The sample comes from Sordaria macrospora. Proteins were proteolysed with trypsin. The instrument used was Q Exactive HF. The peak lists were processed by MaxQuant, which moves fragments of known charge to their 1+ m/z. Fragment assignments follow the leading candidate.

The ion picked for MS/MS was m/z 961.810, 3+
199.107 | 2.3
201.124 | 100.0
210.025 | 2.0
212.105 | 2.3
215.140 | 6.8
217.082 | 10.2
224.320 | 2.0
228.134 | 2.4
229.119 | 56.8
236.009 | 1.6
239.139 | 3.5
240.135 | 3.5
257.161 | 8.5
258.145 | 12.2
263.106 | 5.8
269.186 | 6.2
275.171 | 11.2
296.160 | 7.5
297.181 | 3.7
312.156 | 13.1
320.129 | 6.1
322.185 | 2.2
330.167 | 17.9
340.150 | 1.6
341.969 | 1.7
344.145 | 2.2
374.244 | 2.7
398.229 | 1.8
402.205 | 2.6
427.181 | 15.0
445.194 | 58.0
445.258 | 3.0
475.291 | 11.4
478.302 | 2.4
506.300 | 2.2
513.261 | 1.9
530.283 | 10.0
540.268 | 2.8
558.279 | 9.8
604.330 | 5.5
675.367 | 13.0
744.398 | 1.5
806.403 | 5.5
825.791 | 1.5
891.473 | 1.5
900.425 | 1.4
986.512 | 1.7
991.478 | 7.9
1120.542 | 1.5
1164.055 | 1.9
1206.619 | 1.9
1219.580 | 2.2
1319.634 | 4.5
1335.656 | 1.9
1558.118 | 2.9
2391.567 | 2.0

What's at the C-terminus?
Lysine, written K.

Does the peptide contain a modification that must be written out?
No modifications to list.

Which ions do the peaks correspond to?
201.124 a_2; 445.194 b_4; 229.119 b_2; 330.167 b_3; 427.181 b_4-H2O; 312.156 b_3-H2O; 675.367 y_6; 258.145 y_2-NH3; 475.291 y_4; 275.171 y_2; 217.082 internal TD; 530.283 a_5; 558.279 b_5; 257.161 y_2-H2O; 991.478 y_9; 296.160 internal PPT; 215.140 internal IT; 604.330 y_5; 806.403 y_7; 1319.634 y_24-NH3++; 540.268 b_5-H2O; 374.244 y_3; 228.134 internal VQ; 199.107 internal PT; 506.300 internal PPTPI; 1219.580 y_11; 1120.542 y_10

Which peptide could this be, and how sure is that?
DITDLPPTPITHFSEVENAMAETVQK
Assignment confidence: very strong

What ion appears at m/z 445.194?
Identity of m/z 445.194: b_4 - the first 4 residues (DITD), charge 1+.

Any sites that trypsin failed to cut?
There are none.

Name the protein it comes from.
short-chain 2-methylacyl-CoA dehydrogenase (SMACR_04665, A0A8S8ZVA9), residues 43 to 68.